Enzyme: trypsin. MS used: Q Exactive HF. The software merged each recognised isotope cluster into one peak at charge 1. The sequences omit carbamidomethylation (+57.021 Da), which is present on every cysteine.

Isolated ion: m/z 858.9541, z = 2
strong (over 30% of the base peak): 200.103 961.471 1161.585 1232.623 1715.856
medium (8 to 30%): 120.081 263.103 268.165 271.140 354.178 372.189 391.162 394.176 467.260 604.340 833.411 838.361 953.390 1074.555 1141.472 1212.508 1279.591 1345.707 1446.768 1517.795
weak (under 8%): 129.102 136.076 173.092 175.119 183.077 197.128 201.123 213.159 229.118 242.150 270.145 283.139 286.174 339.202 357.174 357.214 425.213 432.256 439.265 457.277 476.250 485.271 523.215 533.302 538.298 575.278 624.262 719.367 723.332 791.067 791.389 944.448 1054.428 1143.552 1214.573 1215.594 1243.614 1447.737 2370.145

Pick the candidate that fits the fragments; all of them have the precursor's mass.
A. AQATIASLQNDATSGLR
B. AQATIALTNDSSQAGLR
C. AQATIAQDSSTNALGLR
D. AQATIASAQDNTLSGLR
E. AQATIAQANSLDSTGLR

Answer: A
Matches (b and y ions) = 17 for A, 11 for B, 10 for C, 12 for D and 11 for E.

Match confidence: 0.90
Peaks accounted for:
1232.623,y12
1161.585,y11
961.471,y9
200.103,b2
1345.707,y13
354.178,b4-H2O
1074.555,y10
833.411,y8
1517.795,y15
604.340,y6
271.140,b3
1446.768,y14
467.260,b5-H2O
268.165,internal ATI-H2O
372.189,b4
183.077,b2-NH3
175.119,y1
944.448,y9-NH3
286.174,internal ATI
719.367,y7
538.298,b6-H2O
242.150,internal LQ
533.302,y5
357.214,internal ATIA
1215.594,y12-NH3
432.256,y4
485.271,b5
173.092,internal AT
201.123,internal SL
457.277,a5